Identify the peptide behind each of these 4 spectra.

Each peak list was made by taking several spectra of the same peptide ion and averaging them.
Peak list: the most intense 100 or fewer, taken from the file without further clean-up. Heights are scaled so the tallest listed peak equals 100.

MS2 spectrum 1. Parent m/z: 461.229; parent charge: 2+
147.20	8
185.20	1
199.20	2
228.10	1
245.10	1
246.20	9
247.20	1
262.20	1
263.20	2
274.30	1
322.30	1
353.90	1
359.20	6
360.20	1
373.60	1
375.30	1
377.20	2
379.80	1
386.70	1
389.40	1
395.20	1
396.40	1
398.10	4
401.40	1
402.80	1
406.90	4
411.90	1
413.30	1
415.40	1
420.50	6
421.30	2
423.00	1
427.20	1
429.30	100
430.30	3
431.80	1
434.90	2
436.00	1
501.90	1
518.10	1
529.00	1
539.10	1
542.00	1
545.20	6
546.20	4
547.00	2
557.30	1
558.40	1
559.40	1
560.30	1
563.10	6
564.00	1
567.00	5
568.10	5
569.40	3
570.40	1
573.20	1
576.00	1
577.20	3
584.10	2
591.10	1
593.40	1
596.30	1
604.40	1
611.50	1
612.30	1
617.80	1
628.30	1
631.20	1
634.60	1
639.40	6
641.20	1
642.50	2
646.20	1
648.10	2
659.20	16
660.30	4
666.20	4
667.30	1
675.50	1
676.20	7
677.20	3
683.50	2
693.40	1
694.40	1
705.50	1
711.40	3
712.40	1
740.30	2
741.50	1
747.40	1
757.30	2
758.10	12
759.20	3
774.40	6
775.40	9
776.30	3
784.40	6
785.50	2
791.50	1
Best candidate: M[+15.9949]DNWIVK (99%)
Molecular formula: C41H64N10O12S
Bond coverage: 5 of 6
Species: Escherichia coli
Ion assignments: 147.20 y1, 246.20 y2, 263.20 b2, 359.20 y3, 360.20 y3 M+1, 563.10 b4, 564.00 b4 M+1, 659.20 y5 or b5-NH3, 676.20 b5, 677.20 b5 M+1, 758.10 b6-NH3, 759.20 b6-NH3 M+1, 774.40 y6, 775.40 b6, 776.30 b6 M+1

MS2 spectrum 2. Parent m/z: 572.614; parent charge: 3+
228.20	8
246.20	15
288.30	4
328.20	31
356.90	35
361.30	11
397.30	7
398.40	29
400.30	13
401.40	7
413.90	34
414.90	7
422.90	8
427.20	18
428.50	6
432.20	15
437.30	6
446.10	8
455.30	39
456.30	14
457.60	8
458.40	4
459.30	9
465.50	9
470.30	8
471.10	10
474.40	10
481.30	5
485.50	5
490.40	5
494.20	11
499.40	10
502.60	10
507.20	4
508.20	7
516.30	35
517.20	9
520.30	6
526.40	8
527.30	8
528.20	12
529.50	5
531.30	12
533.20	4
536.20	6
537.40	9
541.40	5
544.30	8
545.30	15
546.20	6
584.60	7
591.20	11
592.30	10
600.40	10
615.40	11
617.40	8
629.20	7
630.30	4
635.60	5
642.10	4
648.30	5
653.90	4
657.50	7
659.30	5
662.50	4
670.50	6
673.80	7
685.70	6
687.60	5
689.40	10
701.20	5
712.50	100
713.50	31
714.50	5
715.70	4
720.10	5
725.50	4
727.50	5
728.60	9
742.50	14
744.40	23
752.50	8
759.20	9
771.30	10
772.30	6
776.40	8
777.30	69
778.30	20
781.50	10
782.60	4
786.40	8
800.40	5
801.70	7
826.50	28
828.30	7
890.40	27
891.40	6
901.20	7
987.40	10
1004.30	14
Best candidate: MQSDEGEINPVDILR (99%)
Molecular formula: C71H118N20O27S
Bond coverage: 9 of 14
Species: Escherichia coli
Ion assignments: 288.30 y2, 356.90 y6++, 413.90 y7++, 470.30 y8++, 516.30 y4, 517.20 y4 M+1, 591.20 b5, 615.40 y5, 648.30 b6, 712.50 y6, 713.50 y6 M+1, 771.30 b14++, 777.30 b7, 778.30 b7 M+1, 826.50 y7, 890.40 b8, 891.40 b8 M+1

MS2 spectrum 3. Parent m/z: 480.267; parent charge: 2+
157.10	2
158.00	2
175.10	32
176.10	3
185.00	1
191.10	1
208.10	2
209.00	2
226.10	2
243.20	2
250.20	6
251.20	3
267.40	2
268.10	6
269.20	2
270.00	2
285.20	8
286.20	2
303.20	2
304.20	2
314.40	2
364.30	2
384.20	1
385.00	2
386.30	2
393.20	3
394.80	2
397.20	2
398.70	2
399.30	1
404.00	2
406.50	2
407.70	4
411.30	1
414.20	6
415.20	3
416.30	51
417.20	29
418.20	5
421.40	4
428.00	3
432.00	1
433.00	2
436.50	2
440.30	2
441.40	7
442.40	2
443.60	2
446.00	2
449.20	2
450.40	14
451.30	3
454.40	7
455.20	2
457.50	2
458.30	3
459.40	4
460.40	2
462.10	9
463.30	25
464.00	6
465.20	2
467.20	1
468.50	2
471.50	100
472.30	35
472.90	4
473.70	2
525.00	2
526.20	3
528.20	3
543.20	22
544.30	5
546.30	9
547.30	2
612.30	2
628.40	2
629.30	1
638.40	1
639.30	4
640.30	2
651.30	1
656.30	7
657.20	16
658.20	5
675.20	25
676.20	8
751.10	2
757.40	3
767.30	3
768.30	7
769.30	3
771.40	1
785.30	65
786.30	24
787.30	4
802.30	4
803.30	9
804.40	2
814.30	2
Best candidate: KREEIER (99%)
Molecular formula: C39H70N14O14
Bond coverage: 6 of 6
Ion assignments: 175.10 y1, 268.10 b2-NH3, 285.20 b2, 304.20 y2, 414.20 b3, 416.30 y6++, 417.20 y3, 418.20 y3 M+1, 471.50 p-H2O++, 526.20 b4-NH3, 528.20 y4-H2O, 543.20 b4, 544.30 b4 M+1, 546.30 y4, 547.30 y4 M+1, 639.30 b5-NH3, 656.30 b5, 657.20 y5-H2O, 675.20 y5, 676.20 y5 M+1, 757.40 a6, 767.30 b6-H2O, 768.30 b6-NH3, 769.30 b6-NH3 M+1, 785.30 b6, 786.30 b6 M+1

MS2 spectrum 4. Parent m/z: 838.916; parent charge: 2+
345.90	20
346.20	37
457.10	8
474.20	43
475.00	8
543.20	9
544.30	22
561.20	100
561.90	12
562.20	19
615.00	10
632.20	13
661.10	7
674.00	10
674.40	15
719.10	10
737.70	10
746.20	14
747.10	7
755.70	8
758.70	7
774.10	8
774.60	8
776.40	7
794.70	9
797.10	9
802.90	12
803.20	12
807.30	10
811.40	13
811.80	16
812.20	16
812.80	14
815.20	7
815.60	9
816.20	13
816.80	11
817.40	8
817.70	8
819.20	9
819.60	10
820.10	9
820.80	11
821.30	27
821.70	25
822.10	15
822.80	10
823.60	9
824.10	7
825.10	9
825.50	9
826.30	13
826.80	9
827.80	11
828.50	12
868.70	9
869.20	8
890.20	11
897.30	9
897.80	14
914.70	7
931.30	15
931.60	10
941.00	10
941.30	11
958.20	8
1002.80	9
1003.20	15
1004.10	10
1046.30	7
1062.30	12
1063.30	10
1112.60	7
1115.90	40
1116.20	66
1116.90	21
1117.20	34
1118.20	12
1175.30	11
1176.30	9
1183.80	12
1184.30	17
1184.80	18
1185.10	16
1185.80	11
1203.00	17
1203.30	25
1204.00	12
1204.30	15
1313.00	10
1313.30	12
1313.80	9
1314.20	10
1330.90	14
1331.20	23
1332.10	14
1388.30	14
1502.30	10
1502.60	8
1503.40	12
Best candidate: MAWLLMQEISQGNR (99%)
Molecular formula: C72H117N21O21S2
Bond coverage: 9 of 13
Species: Escherichia coli
Ion assignments: 346.20 y3, 457.10 y4-NH3 or y8-H2O++, 474.20 y4, 561.20 y5, 615.00 b5, 674.40 y6, 746.20 b6, 747.10 b6 M+1, 803.20 y7, 931.30 y8, 1003.20 b8, 1004.10 b8 M+1, 1062.30 y9, 1063.30 y9 M+1, 1116.20 b9, 1175.30 y10, 1176.30 y10 M+1, 1203.30 b10, 1502.60 b13

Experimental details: The sample under study is from Escherichia coli. Peptide fragmentation: CID. MS2 resolution: low (0.5 m/z tolerance).